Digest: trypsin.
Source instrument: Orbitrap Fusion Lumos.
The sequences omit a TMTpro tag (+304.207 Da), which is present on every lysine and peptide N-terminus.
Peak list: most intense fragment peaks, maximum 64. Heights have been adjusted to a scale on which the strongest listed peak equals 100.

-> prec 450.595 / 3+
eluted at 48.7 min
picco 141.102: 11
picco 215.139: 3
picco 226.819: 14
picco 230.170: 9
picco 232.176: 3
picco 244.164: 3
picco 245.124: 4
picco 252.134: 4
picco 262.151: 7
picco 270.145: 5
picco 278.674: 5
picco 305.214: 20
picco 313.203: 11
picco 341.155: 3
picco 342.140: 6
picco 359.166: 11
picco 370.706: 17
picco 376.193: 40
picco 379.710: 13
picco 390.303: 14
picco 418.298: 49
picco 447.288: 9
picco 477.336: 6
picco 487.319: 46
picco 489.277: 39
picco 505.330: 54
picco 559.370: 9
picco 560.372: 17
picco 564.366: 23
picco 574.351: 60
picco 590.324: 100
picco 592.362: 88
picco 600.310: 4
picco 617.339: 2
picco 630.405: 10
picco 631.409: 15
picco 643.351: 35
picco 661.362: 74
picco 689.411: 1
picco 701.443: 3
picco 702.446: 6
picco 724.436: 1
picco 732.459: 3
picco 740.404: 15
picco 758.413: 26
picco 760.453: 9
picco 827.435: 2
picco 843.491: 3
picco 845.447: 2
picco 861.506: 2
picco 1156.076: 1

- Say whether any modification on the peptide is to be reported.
  No, none to report.

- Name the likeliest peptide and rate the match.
  LSSPATLNSR (prob. 99%)

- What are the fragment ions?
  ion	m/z
y2	262.151
y3	376.193
y4	489.277
y5	590.324
y6	661.362
y7	758.413
y7++	379.710
y8	845.447
b1	418.298
b2	505.330
b3	592.362
b4	689.411
b5	760.453
b6	861.506
y2-NH3	245.124
y3-NH3	359.166
y6-H2O	643.351
y7-H2O	740.404
y7-H2O++	370.706
y8-H2O	827.435
b2-H2O	487.319
b3-H2O	574.351
b6-H2O	843.491
a1	390.303
a2	477.336
a3	564.366
a5	732.459
internal TL	215.139
internal PAT-H2O	252.134
internal PAT	270.145
whole tag	305.214

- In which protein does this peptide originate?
  Trypsin (P00761, Sus scrofa), residues 98 to 107.

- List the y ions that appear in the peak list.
  y2, y3, y4, y5, y6, y7 and y8.

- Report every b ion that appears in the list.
  b1, b2, b3, b4, b5 and b6.

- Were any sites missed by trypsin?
  No.